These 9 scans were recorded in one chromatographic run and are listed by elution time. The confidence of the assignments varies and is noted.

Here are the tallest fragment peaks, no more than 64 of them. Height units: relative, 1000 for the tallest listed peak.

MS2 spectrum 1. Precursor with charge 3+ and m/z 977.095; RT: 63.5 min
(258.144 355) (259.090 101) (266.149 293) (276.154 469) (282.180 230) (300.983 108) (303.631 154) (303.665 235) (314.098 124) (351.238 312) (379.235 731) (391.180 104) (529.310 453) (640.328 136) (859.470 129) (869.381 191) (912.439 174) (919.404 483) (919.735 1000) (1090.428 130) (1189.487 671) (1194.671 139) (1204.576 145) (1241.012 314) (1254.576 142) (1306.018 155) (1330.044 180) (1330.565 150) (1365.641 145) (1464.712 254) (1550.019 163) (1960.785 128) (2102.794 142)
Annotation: y2 +EK = 276.154, y3 +D = 391.180, y7 = 869.381, y18++ = 1090.428, y20++ +PT = 1189.487, y2-H2O = 258.144, int APP = 266.149, int PAL = 282.180, int PPAL = 379.235
Leading candidate: TAPPALPTGYDSEEEEESRPMSYDEK picked at isotope +1
Assignment confidence: low, 60%
Runners-up: none close

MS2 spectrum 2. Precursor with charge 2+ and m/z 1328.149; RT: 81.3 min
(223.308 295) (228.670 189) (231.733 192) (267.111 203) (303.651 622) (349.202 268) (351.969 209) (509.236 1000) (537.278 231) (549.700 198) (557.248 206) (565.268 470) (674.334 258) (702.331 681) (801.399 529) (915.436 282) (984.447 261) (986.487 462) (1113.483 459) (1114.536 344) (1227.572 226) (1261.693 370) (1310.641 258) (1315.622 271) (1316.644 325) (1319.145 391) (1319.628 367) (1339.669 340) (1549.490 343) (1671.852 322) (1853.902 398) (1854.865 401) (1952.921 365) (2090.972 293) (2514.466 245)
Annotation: y3 +TTK = 349.202, y4 +C[+57.0215] = 509.236, y9 = 984.447, y10 +E = 1113.483, y12 +LI = 1339.669, y17 = 1853.902, b5 = 565.268, b6 +H = 702.331, b7 +V = 801.399, b8 +N = 915.436, b9 +A = 986.487, b12 +TLD = 1315.622, a5 = 537.278, a6 = 674.334, precursor-NH3++ = 1319.145
Leading candidate: ALNEHHVNATLDLIEGSMTVC[+57.0215]TTK picked at isotope +1
Assignment confidence: fairly high, 90%
Runners-up: none close
Chemical formula: C111H184N32O39S2
Cleavages seen: 10 of 23

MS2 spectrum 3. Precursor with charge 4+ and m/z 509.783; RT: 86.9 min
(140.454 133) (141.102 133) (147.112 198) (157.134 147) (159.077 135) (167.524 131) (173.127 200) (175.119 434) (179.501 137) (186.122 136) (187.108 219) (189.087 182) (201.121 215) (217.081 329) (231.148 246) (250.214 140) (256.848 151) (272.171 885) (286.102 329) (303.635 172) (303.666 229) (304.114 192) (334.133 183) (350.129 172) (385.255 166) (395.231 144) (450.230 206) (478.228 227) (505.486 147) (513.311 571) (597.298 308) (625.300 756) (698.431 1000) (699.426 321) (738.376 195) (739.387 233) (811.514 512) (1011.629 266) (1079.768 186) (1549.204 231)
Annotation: y1 +R = 175.119, y2 +P = 272.171, y3 +I = 385.255, y4 +Q = 513.311, y5 +K[+57.0215] = 698.431, y6 +I = 811.514, y8 +SL = 1011.629, b4 = 478.228, b5 +F = 625.300, b6 +L = 738.376, a5 = 597.298, int AS = 159.077, int SL-CO = 173.127, int SE-CO = 189.087, int SL = 201.121, int SE = 217.081, int SES-H2O = 286.102, int SES = 304.114
Leading candidate: KYDAFLASESLIK[+57.0215]QIPR
Assignment confidence: fairly high, 90%
Runners-up: none close
Chemical formula: C93H150N24O27
Cleavages seen: 10 of 16

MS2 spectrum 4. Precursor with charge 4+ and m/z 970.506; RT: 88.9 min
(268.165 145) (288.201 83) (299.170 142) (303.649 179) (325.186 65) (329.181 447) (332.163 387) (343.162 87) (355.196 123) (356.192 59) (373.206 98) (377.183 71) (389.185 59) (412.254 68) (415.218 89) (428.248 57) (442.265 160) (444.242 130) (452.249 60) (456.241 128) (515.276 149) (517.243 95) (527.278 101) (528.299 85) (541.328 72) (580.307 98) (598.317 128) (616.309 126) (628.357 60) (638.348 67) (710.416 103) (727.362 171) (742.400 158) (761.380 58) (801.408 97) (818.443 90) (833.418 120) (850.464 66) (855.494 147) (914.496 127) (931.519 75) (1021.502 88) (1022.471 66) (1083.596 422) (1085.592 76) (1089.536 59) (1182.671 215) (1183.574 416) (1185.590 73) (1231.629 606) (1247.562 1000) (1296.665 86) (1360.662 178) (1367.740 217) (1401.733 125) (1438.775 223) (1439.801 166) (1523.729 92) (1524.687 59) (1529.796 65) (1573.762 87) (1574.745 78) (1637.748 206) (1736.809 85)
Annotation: y12+++ = 428.248, y15++ +DFG = 801.408, y21++ = 1083.596, b4 = 373.206, b6 +GW = 616.309, b7++ +H = 377.183, b13++ = 727.362, b21++ = 1089.536, b4-H2O = 355.196
Leading candidate: SLTAGWHVELDPFTASTPLGPVDFGNVVATLDPRAAR picked at isotope +1
Assignment confidence: very low, 30%
Runners-up: TNLIVNYLPQNMTQDELRSLFSSIGEVESAKLIR, very low, 25%
Another sequence also explains some of the peaks.

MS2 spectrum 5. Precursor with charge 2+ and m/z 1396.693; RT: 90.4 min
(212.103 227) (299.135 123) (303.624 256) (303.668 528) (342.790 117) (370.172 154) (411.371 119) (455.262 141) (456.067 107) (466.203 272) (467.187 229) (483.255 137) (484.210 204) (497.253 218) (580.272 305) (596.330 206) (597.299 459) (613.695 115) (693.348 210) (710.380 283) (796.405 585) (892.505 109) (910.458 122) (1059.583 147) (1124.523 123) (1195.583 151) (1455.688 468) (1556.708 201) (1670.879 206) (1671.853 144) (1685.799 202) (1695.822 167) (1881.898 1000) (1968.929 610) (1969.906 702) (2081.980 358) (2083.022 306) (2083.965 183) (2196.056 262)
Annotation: y4 = 497.253, y5 +V = 596.330, y7 +AE = 796.405, y10 +NVD = 1124.523, y11 +A = 1195.583, y13 +PY = 1455.688, y14 +T = 1556.708, y15 +E = 1685.799, y17 +PV = 1881.898, y18 +S = 1968.929, y19 +L = 2081.980, b2 +NP = 212.103, b5 +NSA = 484.210, b6 +I = 597.299, b7 +L = 710.380, b21 = 2196.056, b5-H2O = 466.203, b5-NH3 = 467.187, b6-NH3 = 580.272, b7-NH3 = 693.348, b9-H2O = 892.505, int PNS = 299.135, int PNSA = 370.172, int PNSAI = 483.255
Leading candidate: NPNSAILLSPVETPYANVDAEVHANR picked at isotope +1
Assignment confidence: high, 99%
Runners-up: none close
Chemical formula: C121H191N35O41
Cleavages seen: 14 of 25

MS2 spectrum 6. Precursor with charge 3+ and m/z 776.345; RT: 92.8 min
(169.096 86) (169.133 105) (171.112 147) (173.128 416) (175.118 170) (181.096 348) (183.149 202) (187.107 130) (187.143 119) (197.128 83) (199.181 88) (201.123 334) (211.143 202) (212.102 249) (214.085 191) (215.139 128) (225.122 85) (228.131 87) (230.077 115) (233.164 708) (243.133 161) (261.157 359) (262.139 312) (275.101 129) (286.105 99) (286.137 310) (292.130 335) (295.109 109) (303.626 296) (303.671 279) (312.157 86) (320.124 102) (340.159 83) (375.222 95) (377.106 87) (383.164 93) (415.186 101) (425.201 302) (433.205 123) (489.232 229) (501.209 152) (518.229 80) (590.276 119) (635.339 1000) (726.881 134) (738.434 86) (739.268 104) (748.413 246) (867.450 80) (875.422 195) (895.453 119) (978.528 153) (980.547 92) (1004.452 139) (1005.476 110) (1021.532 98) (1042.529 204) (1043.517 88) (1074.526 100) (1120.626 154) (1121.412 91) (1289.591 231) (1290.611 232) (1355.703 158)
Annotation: y2 +DK = 262.139, y3 +Y = 425.201, y5 +PL = 635.339, y6 +I = 748.413, y7 +M[+15.9949] = 895.453, y8 +F = 1042.529, b2 +YQ = 292.130, b6 = 739.268, b10 = 1121.412, y8-CH4SO = 978.528, b2-NH3 = 275.101, int PNNG = 383.164, int PLYD = 489.232
Leading candidate: YQTDC[+57.0215]APNNGYFM[+15.9949]IPLYDK picked at isotope +1
Assignment confidence: fairly high, 95%
Runners-up: none close
Chemical formula: C104H148N24O33S2
Cleavages seen: 9 of 18

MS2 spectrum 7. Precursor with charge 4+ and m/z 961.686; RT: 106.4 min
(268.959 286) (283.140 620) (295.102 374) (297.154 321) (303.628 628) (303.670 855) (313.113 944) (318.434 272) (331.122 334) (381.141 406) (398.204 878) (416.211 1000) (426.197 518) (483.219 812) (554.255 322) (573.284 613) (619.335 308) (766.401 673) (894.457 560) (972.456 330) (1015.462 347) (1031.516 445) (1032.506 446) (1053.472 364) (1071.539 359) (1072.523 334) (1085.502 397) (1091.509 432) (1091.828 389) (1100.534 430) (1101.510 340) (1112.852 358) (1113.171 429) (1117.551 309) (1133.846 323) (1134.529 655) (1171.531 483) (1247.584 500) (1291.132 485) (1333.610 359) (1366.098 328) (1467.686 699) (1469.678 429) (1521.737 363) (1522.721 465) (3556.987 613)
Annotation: y5 = 619.335, y6 +F = 766.401, y7 +Q = 894.457, y8 +H = 1031.516, y10 +TD = 1247.584, y12 +GY = 1467.686, y29+++ = 1133.846, y30+++ +I = 1171.531, b4 = 331.122, b4-H2O = 313.113, b5-H2O = 426.197, b6-H2O = 483.219, b7-H2O = 554.255
Leading candidate: EGSGIGAIDSNLDWSHNFTNM[+15.9949]LGYTDHQFTELTR picked at isotope +1
Assignment confidence: low, 50%
Runners-up: EGSGIGAIDSNLDWSHN[+0.9840]FTNM[+15.9949]LGYTDHQFTELTR, very low, 15%; EGSGIGAIDSNLDWSHNFTN[+0.9840]M[+15.9949]LGYTDHQFTELTR, very low, 15%; EGSGIGAIDSN[+0.9840]LDWSHNFTNM[+15.9949]LGYTDHQFTELTR, very low, 10%

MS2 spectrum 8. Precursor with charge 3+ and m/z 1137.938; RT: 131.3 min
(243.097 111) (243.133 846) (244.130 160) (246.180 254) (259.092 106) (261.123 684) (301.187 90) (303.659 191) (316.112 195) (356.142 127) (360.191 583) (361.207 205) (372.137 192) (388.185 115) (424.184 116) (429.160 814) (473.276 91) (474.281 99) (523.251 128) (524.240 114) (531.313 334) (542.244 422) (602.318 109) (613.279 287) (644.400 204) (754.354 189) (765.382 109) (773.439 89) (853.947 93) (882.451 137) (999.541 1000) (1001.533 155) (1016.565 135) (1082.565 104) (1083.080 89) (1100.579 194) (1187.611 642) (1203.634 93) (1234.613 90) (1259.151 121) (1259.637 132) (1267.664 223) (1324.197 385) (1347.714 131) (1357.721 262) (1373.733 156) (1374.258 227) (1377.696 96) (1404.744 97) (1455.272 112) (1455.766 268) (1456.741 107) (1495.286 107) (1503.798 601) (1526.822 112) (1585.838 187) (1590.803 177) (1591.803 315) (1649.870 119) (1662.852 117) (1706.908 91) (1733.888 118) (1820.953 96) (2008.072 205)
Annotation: y2 +KV = 246.180, y3 +D = 361.207, y5 +GL = 531.313, y6 +L = 644.400, y7 +E = 773.439, y9 +PE = 999.541, y10 +T = 1100.579, y11 +S = 1187.611, y13 +GI = 1357.721, y20++ = 1082.565, y22++ +EL = 1203.634, y23++ +Q = 1267.664, y24++ +I = 1324.197, y25++ +V = 1373.733, y26++ +Y = 1455.272, y27++ +P = 1503.798, b2 +EI = 243.133, b6 = 765.382, b11 = 1404.744, y23-NH3++ = 1259.151, y27-NH3++ = 1495.286, b3-H2O = 388.185, b13-NH3 = 1585.838, int DK = 244.130, int EE = 259.092, int YP = 261.123, int PEE = 356.142, int PYV = 360.191, int YPY = 424.184, int PYVI = 473.276, int YPYV = 523.251, y26++ M+1 = 1455.766
Leading candidate: EIYPYVIQELRPTLN[-17.0265]ELGISTPEELGLDKV
Assignment confidence: low, 60%
Runners-up: none close

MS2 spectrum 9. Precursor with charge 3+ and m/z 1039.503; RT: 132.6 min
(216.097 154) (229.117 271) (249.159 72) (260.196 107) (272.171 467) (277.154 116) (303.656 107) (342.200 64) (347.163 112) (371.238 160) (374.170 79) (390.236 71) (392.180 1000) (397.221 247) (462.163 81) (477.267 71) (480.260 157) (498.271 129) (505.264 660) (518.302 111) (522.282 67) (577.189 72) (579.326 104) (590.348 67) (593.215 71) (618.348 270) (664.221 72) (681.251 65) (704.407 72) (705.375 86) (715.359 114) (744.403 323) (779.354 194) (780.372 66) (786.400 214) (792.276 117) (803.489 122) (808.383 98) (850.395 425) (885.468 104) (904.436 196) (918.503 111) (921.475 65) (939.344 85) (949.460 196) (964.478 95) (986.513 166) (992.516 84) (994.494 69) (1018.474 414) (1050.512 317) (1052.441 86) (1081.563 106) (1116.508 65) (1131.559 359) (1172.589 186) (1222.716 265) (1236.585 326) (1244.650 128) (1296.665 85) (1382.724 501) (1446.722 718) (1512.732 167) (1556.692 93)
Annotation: y2 +IK = 260.196, y6 = 779.354, y7 +A = 850.395, y8 +V = 949.460, y9 +T = 1050.512, y10 +W = 1236.585, y12 +PI = 1446.722, b2 +DL = 229.117, b3 +Y = 392.180, b4 +L = 505.264, b5 +I = 618.348, b6 +S = 705.375, b8 +QM = 964.478, b13 = 1556.692, y7-CH4SO = 786.400, y8-CH4SO = 885.468, y9-CH4SO = 986.513, y10-CH4SO = 1172.589, y12-CH4SO = 1382.724, y12-NH3++ = 715.359, b3-H2O = 374.170, a4 = 477.267, a5 = 590.348, int SQ = 216.097, int LY-CO = 249.159, int LY = 277.154, int LYL = 390.236, int PIW = 397.221, int SQMD = 462.163, int PIWT = 498.271
Leading candidate: DLYLISQMDSDQFIPIWTVANM[+15.9949]EEIK picked at isotope +1
Assignment confidence: high, 99%
Runners-up: none close
Chemical formula: C140H215N31O45S2
Cleavages seen: 14 of 25

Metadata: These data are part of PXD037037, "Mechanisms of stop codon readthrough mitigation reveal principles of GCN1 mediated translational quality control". Species listed for the study: Caenorhabditis elegans and Homo sapiens. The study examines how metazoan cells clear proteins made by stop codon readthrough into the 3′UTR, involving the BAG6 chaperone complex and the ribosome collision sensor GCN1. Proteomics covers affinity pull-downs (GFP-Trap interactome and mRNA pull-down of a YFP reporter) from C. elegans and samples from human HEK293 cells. Proteins were subjected to digestion with trypsin. Peptides were fragmented with HCD and the spectra were recorded on Q Exactive HF.